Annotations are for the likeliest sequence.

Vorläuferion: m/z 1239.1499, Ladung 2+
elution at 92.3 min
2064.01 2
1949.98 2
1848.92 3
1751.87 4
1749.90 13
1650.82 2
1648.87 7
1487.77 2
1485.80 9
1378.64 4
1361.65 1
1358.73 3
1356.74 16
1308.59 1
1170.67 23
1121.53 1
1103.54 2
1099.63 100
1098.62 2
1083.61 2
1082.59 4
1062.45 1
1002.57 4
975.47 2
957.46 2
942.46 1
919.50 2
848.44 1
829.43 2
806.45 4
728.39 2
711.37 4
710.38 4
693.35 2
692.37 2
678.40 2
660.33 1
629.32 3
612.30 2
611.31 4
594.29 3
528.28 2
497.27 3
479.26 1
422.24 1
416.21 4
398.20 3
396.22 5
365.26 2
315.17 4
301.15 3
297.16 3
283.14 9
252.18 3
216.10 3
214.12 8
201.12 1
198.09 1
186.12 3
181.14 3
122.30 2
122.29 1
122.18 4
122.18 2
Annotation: y1 at 181.14 | a2 at 186.12 | int NT-H2O at 198.09 | int SI at 201.12 | b2 at 214.12 | int NT at 216.10 | y2 at 252.18 | b3-H2O at 283.14 | int SIN-H2O at 297.16 | b3 at 301.15 | int SIN at 315.17 | y3 at 365.26 | b4-H2O at 396.22 | int SINT at 416.21 | int PPVQ at 422.24 | b5 at 528.28 | b6-H2O at 611.31 | b6-NH3 at 612.30 | b6 at 629.32 | y6 at 678.40 | b7-H2O at 710.38 | b7-NH3 at 711.37 | b7 at 728.39 | y7 at 806.45 | b8 at 829.43 | b9-NH3 at 975.47 | y9 at 1002.57 | y10-NH3 at 1082.59 | y10 at 1099.63 | b10-H2O at 1103.54 | b10 at 1121.53 | y11 at 1170.67 | y12 at 1356.74 | b12-NH3 at 1361.65 | b12 at 1378.64 | y13 at 1485.80 | y14 at 1648.87 | y15 at 1749.90 | y17 at 1949.98
Peptide matches: {"NVSINTVTYEWAPPVQNQALAR(+6)": "99%"}
Mods: a heavy SILAC label on R22; Molecular formula: C104[13C]6H171N31O34; Theoretical neutral mass: 2476.2806 Da; Error: +1.9 ppm; Share of listed intensity explained: 83%; Bonds covered: 16 of 21; Taxon: Homo sapiens; Observed mass: 2476.285 Da; Order taken from the database: N1-V2, I4-N5, P14-V15, N17-A19

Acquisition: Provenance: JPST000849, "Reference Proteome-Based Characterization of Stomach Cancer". Source organism: Homo sapiens. Conditions of this sample: strain: SNU-1; material: cells; health: stomach cancer; fraction: fraction 7. Cleaved with trypsin. Instrument: Q Exactive; fragmentation: HCD.